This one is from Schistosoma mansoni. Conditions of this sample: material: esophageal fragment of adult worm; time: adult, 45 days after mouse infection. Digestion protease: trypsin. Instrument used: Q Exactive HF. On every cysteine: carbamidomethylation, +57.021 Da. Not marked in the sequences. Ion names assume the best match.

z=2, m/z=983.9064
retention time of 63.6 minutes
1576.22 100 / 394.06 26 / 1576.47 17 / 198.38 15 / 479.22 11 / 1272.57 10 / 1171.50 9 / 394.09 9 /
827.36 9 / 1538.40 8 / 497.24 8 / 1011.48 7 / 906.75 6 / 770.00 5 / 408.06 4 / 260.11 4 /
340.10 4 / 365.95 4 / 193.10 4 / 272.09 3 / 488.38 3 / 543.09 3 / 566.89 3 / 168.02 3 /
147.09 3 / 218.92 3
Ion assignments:
y6 827.36
y8 1011.48
y9 1171.50
y10 1272.57
y8-H2O^2 497.24
b3-H2O 272.09
What it could be: {"DSSEFETCAICLEDYK": "90%"}
Calculated mass: 1965.7972 Da
Taxon: Schistosoma mansoni